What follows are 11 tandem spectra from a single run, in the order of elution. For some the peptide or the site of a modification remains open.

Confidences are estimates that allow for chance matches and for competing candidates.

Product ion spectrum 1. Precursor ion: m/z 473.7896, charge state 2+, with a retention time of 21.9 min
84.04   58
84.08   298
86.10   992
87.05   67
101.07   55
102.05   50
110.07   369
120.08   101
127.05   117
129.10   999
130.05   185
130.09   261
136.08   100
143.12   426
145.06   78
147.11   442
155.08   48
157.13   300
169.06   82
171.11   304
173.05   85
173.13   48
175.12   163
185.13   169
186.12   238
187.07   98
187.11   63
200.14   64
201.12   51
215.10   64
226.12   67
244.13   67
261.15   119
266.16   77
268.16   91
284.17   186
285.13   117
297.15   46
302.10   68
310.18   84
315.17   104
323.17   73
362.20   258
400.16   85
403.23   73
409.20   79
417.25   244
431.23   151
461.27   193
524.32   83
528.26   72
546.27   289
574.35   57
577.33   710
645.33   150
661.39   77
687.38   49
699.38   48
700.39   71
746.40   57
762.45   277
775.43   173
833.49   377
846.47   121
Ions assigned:
y(1): 147.11
y(2): 310.18
y(5): 577.33
y(7): 762.45
y(8): 833.49
y(8)++: 417.25
b(2): 185.13
b(6): 524.32
y(1)-H2O: 129.10
y(1)-NH3: 130.09
a(2): 157.13
internal PGL: 268.16
immonium K-NH3: 84.08
immonium L/I: 86.10
immonium Y: 136.08
Leading candidate: IAGKPGLYK
Assignment confidence: 99%
Chemical formula: C45H75N11O11; Mass error: -0.1 ppm; Stretches of unproven order: G3-K4, P5-G6

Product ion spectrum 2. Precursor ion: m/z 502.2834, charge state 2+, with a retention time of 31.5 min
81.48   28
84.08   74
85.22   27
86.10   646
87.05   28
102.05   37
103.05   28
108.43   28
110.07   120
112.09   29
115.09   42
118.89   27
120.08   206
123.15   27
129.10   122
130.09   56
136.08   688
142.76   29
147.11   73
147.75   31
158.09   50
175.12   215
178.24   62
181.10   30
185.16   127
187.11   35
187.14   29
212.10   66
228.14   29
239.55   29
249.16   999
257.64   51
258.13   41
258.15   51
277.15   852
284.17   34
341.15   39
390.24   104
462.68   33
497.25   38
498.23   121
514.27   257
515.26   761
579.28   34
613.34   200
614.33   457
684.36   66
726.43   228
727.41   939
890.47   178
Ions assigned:
y(1): 175.12
y(4): 515.26
y(4)++: 258.13
y(5): 614.33
y(6): 727.41
y(7): 890.47
b(2): 277.15
b(3): 390.24
y(1)-NH3: 158.09
y(4)-H2O: 497.25
y(4)-NH3: 498.23
a(2): 249.16
internal PN: 212.10
internal PNQ[Deamidated]: 341.15
immonium L/I: 86.10
immonium N: 87.05
immonium R-NH3: 112.09
immonium Y: 136.08
Leading candidate: LYIVPNQ[Deamidated]R
Assignment confidence: 80%
Other candidates: LYIVPN[Deamidated]QR [15%]
Positional isomers that this scan does not fully resolve.

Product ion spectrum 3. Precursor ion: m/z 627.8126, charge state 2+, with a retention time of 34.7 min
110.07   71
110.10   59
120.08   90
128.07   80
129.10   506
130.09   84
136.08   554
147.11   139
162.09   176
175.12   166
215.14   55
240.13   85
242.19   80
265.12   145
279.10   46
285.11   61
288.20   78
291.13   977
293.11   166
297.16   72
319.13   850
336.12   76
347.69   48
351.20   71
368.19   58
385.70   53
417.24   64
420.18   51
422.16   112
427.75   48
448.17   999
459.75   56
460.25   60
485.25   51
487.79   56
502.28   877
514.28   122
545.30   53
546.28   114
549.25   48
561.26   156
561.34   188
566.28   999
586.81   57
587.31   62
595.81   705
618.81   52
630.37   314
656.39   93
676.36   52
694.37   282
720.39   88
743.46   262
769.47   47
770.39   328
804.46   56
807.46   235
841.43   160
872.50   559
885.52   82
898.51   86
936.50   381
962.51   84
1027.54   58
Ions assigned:
y(1): 175.12
y(4): 566.28
y(5): 694.37
y(5)++: 347.69
y(6): 807.46
y(7): 936.50
b(2): 319.13
b(3): 448.17
b(4): 561.26
y(4)-CH4SO: 502.28
y(4)-NH3: 549.25
y(5)-CH4SO: 630.37
y(6)-CH4SO: 743.46
y(7)-CH4SO: 872.50
y(7)-H2O++: 459.75
a(1): 162.09
a(2): 291.13
a(3): 420.18
p-CH4SO++: 595.81
p-H2O++: 618.81
internal LK: 242.19
immonium F: 120.08
immonium Y: 136.08
y(7)-H2O++ isotope: 460.25
Leading candidate: [Delta:H(2)C(2)]-YEELKPM[Oxidation]FR
Assignment confidence: 80%

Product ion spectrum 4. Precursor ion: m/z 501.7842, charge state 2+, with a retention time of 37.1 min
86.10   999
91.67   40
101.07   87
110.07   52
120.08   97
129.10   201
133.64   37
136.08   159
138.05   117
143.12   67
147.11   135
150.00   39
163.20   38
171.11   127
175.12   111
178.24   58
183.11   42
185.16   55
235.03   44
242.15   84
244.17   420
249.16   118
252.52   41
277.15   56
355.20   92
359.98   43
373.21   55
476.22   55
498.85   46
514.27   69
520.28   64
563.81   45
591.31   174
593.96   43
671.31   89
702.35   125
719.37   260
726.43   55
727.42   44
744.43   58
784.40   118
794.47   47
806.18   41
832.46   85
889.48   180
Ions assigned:
y(1): 147.11
y(2): 244.17
y(3): 373.21
y(4): 520.28
y(5): 591.31
y(6): 719.37
y(7): 832.46
y(8): 889.48
b(2): 171.11
y(1)-H2O: 129.10
y(3)-H2O: 355.20
y(6)-NH3: 702.35
a(2): 143.12
internal IQ: 242.15
internal QAFQ[Deamidated]: 476.22
immonium L/I: 86.10
immonium Q: 101.07
immonium F: 120.08
Leading candidate: LGIQAFQ[Deamidated]PK
Assignment confidence: 99%
Chemical formula: C47H75N11O13; Mass error: -0.7 ppm; Stretches of unproven order: none

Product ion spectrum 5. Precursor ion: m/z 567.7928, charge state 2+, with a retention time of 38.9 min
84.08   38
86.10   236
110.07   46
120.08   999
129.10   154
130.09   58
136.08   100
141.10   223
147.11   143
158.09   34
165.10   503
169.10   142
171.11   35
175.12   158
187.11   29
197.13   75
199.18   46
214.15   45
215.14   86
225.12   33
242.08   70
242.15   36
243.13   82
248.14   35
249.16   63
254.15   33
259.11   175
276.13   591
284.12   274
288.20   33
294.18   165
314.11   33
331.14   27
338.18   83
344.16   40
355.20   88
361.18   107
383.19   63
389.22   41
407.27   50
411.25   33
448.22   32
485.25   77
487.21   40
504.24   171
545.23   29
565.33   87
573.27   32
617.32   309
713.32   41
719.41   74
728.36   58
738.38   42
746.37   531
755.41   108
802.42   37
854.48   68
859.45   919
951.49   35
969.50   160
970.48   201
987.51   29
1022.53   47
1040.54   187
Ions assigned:
y(1): 175.12
y(3): 361.18
y(4): 504.24
y(5): 617.32
y(6): 746.37
y(7): 859.45
y(8): 987.51
b(2): 276.13
b(3): 389.22
y(1)-NH3: 158.09
y(3)-NH3: 344.16
y(4)-NH3: 487.21
y(6)-H2O: 728.36
y(8)-H2O: 969.50
y(8)-NH3: 970.48
y(8)-H2O++: 485.25
b(2)-NH3: 259.11
a(2): 248.14
internal QI-CO: 214.15
internal IE-CO: 215.14
internal IE-H2O: 225.12
internal QI: 242.15
internal IE: 243.13
immonium L/I: 86.10
immonium F: 120.08
Leading candidate: FQIEIE[Methyl]GER
Assignment confidence: 90%
Chemical formula: C50H79N13O17; Mass error: -0.6 ppm; Stretches of unproven order: G7-E8

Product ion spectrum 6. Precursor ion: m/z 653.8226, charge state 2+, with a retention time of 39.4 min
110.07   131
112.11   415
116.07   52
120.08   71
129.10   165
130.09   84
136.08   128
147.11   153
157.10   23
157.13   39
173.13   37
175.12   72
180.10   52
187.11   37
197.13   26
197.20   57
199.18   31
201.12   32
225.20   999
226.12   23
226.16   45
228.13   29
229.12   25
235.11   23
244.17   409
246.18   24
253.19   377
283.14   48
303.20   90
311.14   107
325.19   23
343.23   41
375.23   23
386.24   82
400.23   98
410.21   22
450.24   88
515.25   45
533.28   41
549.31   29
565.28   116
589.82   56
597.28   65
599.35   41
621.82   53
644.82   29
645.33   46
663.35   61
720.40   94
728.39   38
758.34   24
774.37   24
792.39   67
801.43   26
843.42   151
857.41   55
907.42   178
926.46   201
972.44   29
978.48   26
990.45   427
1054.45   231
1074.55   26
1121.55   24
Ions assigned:
y(1): 147.11
y(2): 246.18
y(3): 303.20
y(4): 450.24
y(5): 549.31
y(6): 663.35
y(7): 792.39
y(8): 907.42
b(3): 400.23
b(4): 515.25
b(6): 758.34
b(7): 857.41
y(1)-H2O: 129.10
y(1)-NH3: 130.09
y(4)-CH4SO: 386.24
y(6)-CH4SO: 599.35
y(7)-CH4SO: 728.39
y(7)-H2O: 774.37
y(8)-CH4SO: 843.42
p-CH4SO++: 621.82
Leading candidate: [Acetyl]-LLMDENVM[Oxidation]GVK
Assignment confidence: 85%
Chemical formula: C55H95N13O19S2; Mass error: -0.2 ppm; Stretches of unproven order: L1-M3

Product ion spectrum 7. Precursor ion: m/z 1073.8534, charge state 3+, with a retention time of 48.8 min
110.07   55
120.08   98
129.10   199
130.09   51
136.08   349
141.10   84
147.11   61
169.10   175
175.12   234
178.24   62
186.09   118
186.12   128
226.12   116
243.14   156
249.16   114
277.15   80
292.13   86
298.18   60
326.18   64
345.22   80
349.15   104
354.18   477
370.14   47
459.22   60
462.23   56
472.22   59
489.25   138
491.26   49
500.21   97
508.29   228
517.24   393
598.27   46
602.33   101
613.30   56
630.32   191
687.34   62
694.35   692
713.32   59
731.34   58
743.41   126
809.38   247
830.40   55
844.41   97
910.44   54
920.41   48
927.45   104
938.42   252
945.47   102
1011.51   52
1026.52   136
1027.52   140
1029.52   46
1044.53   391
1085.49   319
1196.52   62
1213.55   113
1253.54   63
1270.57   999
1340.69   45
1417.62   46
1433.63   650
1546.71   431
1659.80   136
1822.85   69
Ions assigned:
y(1): 175.12
y(3): 345.22
y(4): 508.29
y(6): 694.35
y(7): 809.38
y(8): 938.42
y(9): 1085.49
y(10): 1213.55
y(11): 1270.57
y(12): 1433.63
y(13): 1546.71
y(14): 1659.80
y(14)++: 830.40
y(15): 1822.85
b(4): 459.22
b(8): 844.41
b(9): 945.47
b(10): 1044.53
y(4)-NH3: 491.26
y(8)-H2O: 920.41
y(10)-NH3: 1196.52
y(10)-H2O++: 598.27
y(11)-NH3: 1253.54
b(7)-H2O: 713.32
b(9)-H2O: 927.45
b(10)-H2O: 1026.52
internal PA-CO: 141.10
internal PA: 169.10
internal GQ: 186.09
internal PAG: 226.12
internal YI-CO: 249.16
internal YI: 277.15
internal QY: 292.13
internal TVP: 298.18
internal GQY: 349.15
internal PAGQ: 354.18
internal GQYI: 462.23
internal PAGQY: 517.24
internal PAGQYI: 630.32
immonium F: 120.08
immonium Y: 136.08
b(10)-H2O isotope: 1027.52
Leading candidate: GTK[Carboxymethyl]NGNTITVPAGQYILYGQFEDGEYGIR
Assignment confidence: 65%

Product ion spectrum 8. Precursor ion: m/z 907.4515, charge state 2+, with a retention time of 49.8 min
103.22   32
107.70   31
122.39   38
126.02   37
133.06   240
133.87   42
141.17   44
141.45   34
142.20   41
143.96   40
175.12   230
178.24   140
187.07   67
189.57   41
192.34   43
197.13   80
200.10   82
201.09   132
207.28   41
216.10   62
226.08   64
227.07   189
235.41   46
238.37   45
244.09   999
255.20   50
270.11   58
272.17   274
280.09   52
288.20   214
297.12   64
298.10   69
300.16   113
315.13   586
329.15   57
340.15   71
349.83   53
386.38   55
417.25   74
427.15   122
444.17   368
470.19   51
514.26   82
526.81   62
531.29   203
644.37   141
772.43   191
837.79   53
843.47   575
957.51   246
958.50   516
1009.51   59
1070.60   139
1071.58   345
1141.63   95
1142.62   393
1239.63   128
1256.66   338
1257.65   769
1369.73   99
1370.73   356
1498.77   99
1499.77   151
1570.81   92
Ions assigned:
y(1): 175.12
y(2): 288.20
y(3): 417.25
y(4): 531.29
y(5): 644.37
y(6): 772.43
y(7): 843.47
y(8): 958.50
y(9): 1071.58
y(10): 1142.62
y(11): 1257.65
y(12): 1370.73
y(13): 1499.77
y(14): 1570.81
b(2): 244.09
b(3): 315.13
b(4): 444.17
y(4)-NH3: 514.26
y(11)-H2O: 1239.63
b(2)-H2O: 226.08
b(2)-NH3: 227.07
b(3)-H2O: 297.12
b(3)-NH3: 298.10
b(4)-NH3: 427.15
a(2): 216.10
internal DA: 187.07
internal QA: 200.10
internal AE: 201.09
internal IDA: 300.16
internal QAE: 329.15
Leading candidate: DQAEIDALN[Deamidated]AQINELR
Assignment confidence: 99%
Chemical formula: C75H124N22O30; Mass error: +1.7 ppm; Stretches of unproven order: D1-Q2

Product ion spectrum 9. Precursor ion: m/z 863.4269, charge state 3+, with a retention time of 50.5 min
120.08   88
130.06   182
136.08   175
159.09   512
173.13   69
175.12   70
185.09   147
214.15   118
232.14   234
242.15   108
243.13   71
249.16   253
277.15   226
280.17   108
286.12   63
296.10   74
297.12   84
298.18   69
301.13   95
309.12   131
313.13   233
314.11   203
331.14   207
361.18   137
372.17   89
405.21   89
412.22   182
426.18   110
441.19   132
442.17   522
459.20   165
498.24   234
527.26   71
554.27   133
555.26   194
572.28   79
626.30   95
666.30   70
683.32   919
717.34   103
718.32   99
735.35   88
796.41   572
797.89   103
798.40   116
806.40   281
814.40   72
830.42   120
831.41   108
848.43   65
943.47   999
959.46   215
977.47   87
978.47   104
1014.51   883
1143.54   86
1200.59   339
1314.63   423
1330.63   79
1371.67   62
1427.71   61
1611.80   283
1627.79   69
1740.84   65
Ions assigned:
y(1): 175.12
y(2): 232.14
y(3): 361.18
y(4): 498.24
y(5): 626.30
y(6): 683.32
y(7): 796.41
y(8): 943.47
y(9): 1014.51
y(10): 1200.59
y(11): 1314.63
y(12): 1427.71
y(14): 1611.80
y(14)++: 806.40
y(15): 1740.84
b(2): 331.14
b(3): 459.20
b(4): 572.28
b(5): 735.35
b(6): 848.43
b(7): 977.47
y(6)-NH3: 666.30
y(14)-NH3++: 797.89
b(2)-H2O: 313.13
b(2)-NH3: 314.11
b(3)-H2O: 441.19
b(3)-NH3: 442.17
b(4)-H2O: 554.27
b(4)-NH3: 555.26
b(5)-H2O: 717.34
b(5)-NH3: 718.32
b(6)-H2O: 830.42
b(6)-NH3: 831.41
b(7)-H2O: 959.46
b(9)-H2O: 1143.54
b(13)-H2O: 1627.79
internal PS: 185.09
internal QI-CO: 214.15
internal QI: 242.15
internal IE: 243.13
internal IY-CO: 249.16
internal IY: 277.15
internal PSI-H2O: 280.17
internal PSI: 298.18
internal NW: 301.13
internal NWA: 372.17
internal QIY: 405.21
internal PSIN: 412.22
immonium F: 120.08
immonium Y: 136.08
immonium W: 159.09
y(14)-NH3++ isotope: 798.40
b(7) isotope: 978.47
Leading candidate: QW[Oxidation]QIYIEPSINWAFLGQHEGR
Assignment confidence: 75%

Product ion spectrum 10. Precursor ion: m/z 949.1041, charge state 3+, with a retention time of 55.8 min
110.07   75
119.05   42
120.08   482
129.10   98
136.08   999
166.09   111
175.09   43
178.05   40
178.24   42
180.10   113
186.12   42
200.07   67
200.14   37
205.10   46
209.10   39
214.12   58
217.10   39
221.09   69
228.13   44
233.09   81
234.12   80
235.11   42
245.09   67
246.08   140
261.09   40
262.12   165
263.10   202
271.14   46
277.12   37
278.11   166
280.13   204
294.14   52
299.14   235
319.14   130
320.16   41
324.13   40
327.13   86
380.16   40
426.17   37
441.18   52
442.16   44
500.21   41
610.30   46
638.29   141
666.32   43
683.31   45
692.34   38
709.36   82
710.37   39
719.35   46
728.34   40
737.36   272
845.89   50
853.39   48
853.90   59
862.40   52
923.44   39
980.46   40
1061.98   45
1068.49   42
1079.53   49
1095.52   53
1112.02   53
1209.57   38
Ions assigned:
y(1): 166.09
y(2): 280.13
b(6): 638.29
b(7): 737.36
b(8): 923.44
b(9): 980.46
b(10): 1079.53
b(16)++: 853.90
y(2)-H2O: 262.12
y(2)-NH3: 263.10
y(3)-NH3: 426.17
b(7)-H2O: 719.35
a(6): 610.30
a(7): 709.36
internal VN-CO: 186.12
internal NL-CO: 200.14
internal FG: 205.10
internal AH: 209.10
internal VN: 214.12
internal NL: 228.13
internal GVN: 271.14
internal YN: 278.11
internal YY-CO: 299.14
internal GVY: 320.16
internal DAH: 324.13
internal YY: 327.13
internal YYN: 441.18
immonium H: 110.07
immonium F: 120.08
immonium Y: 136.08
Leading candidate: ADKDAHVWGVNLDGNNIN[Deamidated]FGVYYNF with an M+2 precursor
Assignment confidence: 75%

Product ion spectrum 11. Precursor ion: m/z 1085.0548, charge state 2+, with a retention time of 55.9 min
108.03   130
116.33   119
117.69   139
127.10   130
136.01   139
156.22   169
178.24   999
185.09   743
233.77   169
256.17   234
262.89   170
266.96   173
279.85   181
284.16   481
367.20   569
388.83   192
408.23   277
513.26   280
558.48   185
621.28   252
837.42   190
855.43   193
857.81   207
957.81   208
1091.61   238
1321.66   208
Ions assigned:
y(3): 408.23
y(9): 1091.61
b(2): 185.09
b(3): 284.16
b(5): 513.26
b(4)-H2O: 367.20
a(3): 256.17
Leading candidate: [Delta:H(2)C(2)]-TGVTQFTSTEEVLQLTNFK
Assignment confidence: 40%

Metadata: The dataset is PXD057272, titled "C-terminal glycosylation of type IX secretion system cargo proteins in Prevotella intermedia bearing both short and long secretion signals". The analysed material came from Prevotella intermedia ATCC 25611 = DSM 20706. The study characterises C-terminal glycosylation and signal cleavage of type IX secretion system cargo proteins in Prevotella intermedia, which carry short or long C-terminal signal domains. Membrane and outer membrane vesicle fractions were partially deglycosylated, separated by SDS-PAGE into gel segments and analysed by LC-MS/MS; culture fluid proteins below 10 kDa were analysed to locate cleavage sites. The sample: strain: ATCC 25611; medium: brain-heart infusion and tryptic soy broth with hemin, vitamin K and cysteine; time: 24 h growth. Enzyme used for proteolysis: trypsin. Measurements were performed with Orbitrap Fusion Lumos as the instrument.